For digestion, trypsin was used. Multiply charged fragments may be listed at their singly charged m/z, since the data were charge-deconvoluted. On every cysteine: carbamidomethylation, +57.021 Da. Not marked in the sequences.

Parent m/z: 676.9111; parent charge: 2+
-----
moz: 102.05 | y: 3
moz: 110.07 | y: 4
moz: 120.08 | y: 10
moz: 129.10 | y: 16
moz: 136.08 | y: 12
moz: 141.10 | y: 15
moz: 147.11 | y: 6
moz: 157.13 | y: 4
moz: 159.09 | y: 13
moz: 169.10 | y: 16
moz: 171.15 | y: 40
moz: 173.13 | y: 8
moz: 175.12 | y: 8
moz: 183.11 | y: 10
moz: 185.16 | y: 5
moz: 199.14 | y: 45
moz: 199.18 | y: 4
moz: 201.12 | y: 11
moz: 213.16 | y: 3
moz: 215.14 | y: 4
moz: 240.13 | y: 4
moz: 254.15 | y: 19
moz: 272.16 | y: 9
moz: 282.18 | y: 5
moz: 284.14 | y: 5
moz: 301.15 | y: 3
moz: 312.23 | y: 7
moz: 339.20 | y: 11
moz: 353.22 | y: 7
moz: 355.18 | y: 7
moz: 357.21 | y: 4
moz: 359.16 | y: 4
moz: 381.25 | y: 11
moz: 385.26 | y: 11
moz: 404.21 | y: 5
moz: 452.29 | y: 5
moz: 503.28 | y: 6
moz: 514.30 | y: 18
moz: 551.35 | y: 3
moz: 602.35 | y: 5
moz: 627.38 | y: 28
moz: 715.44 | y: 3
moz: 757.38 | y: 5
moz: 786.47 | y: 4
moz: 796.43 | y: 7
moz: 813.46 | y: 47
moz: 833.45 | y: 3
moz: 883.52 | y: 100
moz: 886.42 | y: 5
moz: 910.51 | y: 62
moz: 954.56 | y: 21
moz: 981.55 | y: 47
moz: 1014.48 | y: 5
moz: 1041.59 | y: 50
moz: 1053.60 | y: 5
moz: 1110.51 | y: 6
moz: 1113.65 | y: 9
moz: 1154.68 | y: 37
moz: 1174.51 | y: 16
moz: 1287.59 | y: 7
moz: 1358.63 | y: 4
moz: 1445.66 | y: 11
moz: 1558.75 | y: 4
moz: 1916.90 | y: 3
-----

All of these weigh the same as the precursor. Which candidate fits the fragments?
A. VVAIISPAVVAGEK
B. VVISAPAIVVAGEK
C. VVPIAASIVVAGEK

Answer: B
Matched ions (b and y): 7 for A, 13 for B and 9 for C.

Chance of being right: 0.99
Fragment matches: 883.52 [y9] | 1041.59 [y11] | 199.14 [b2] | 171.15 [a2] | 1154.68 [y12] | 627.38 [y13^2+] | 954.56 [y10] | 254.15 [ISA-H2O internal] | 169.10 [AP internal] | 129.10 [y1-H2O] | 141.10 [AP-CO internal] | 201.12 [IS internal] | 381.25 [b4-H2O] | 183.11 [IS-H2O internal] | 272.16 [ISA internal] | 173.13 [IS-CO internal] | 312.23 [b3] | 353.22 [APAI internal] | 503.28 [y5] | 147.11 [y1] | 404.21 [y4] | 602.35 [y6] | 452.29 [b5-H2O] | 282.18 [PAI internal] | 185.16 [VI-CO internal] | 240.13 [APA internal] | 786.47 [y8] | 213.16 [VI internal] | 551.35 [PAIVVA internal] | 715.44 [y7] | 102.05 [imm(E)]